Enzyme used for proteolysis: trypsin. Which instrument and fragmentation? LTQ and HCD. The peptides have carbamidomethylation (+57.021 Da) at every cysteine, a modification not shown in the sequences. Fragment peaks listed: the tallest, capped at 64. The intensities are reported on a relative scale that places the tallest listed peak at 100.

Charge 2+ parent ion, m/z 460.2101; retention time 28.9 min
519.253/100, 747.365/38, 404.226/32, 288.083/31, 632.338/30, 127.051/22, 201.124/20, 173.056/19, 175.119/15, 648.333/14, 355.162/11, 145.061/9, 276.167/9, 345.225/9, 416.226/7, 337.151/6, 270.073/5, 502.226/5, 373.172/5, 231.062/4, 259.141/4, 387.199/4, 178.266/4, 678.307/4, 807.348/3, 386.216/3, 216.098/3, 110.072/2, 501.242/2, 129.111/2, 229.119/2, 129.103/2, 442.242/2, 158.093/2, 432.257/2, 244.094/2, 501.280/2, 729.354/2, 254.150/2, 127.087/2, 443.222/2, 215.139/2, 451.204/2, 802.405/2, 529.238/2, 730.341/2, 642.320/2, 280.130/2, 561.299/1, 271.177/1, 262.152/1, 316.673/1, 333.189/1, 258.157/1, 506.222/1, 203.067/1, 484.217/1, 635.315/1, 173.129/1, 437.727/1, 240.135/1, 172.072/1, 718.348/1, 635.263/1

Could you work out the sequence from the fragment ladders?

The neutral mass of the precursor (m/z 460.2101, 2+) is 918.406 Da.

y series from the C-terminal end, starting value H2O + H+ (19.018):
y1 175.119: +156.101 = R
y2 276.167: +101.048 = T
y3 404.226: +128.059 = Q
y4 519.253: +115.027 = D
y5 632.338: +113.085 = L/I
y6 747.365: +115.027 = D
Delta mass, final y ion to intact peptide (MH+): 172.05 = a gap, perhaps D + G

b series from the N-terminal end, starting value H+ (1.007):
b2 173.056: +172.049 = a gap, perhaps D + G
b3 288.083: +115.027 = D

Together the steps give (172.049 Da)DLDQTR, with each open stretch written as its mass. I and L are not distinguished.

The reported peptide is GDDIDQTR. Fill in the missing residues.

GD accounts for the 172.049 gap (calc. 172.048).
The whole peptide comes to 918.404 Da, against 918.406 measured.

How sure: very strong, 99%
Assignments: a2 at 145.061 | y1-NH3 at 158.093 | b2 at 173.056 | y1 at 175.119 | int(DI-CO) at 201.124 | int(DD-CO) at 203.067 | int(DQ-CO) at 216.098 | int(DI) at 229.119 | int(DD) at 231.062 | int(DQ) at 244.094 | y2-H2O at 258.157 | y2-NH3 at 259.141 | b3-H2O at 270.073 | y2 at 276.167 | b3 at 288.083 | y5++ at 316.673 | y3-H2O at 386.216 | y3-NH3 at 387.199 | y3 at 404.226 | precursor-H2O++ at 451.204 | y4-H2O at 501.242 | y4-NH3 at 502.226 | y4 at 519.253 | y5 at 632.338 | y6-H2O at 729.354 | y6-NH3 at 730.341 | y6 at 747.365